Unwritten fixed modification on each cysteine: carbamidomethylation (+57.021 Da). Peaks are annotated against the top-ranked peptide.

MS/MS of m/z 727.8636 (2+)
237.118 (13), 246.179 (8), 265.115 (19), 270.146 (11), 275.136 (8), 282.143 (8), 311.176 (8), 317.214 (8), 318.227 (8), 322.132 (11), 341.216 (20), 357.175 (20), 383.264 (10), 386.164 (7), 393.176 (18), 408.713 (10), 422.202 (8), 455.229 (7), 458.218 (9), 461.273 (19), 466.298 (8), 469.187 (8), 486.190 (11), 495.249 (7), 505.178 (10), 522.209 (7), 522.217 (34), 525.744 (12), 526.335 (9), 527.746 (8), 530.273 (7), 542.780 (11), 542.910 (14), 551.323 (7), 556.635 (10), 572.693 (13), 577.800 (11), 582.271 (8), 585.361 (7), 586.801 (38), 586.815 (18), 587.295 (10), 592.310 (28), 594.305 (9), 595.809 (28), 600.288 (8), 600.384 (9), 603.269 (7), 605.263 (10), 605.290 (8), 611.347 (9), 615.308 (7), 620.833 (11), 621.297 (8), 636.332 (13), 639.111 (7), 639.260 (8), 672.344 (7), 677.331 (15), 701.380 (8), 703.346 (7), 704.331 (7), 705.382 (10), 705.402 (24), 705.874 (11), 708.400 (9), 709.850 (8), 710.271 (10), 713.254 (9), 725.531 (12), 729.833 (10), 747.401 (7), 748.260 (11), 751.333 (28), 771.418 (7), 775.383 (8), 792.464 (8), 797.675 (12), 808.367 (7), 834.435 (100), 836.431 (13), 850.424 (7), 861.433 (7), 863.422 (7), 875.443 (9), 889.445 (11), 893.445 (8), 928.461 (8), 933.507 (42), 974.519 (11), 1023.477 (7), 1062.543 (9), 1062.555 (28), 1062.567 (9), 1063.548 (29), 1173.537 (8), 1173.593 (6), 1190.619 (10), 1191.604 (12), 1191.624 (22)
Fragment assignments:
317.214 y3 +LGK
461.273 y5 +GS
592.310 y6 +M
705.402 y7 +I
834.435 y8 +E
933.507 y9 +V
1062.555 y10 +E
1190.619 y11 +Q
595.809 y11++
677.331 y12++ +Y
265.115 b2 +TY
393.176 b3 +Q
522.217 b4 +E
621.297 b5 +V
863.422 b7 +EI
408.713 y8-H2O++
1173.593 y11-NH3
586.801 y11-H2O++
587.295 y11-NH3++
603.269 b5-H2O
357.175 internal-QEV
Likeliest peptide: TYQEVEIMGSLGK
How sure: very strong, 99%
Modifications: none; Chemical formula: C63H103N15O22S; Calculated monoisotopic mass: 1453.7123 Da; Precursor mass error: +0.3 ppm; Intensity explained: 38%; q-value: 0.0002; Measured neutral mass: 1453.713 Da; Order not fixed by the main ion series: G9-S10, L11-K13

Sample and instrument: The sample originates from Candidatus Lokiarchaeum ossiferum. Conditions of this sample: material: formaldehyde-crosslinked cell lysate; treatment: IgG beads (control); extract: immunoprecipitation, on-bead digest. The proteins underwent trypsin digestion. The instrument used was timsTOF HT.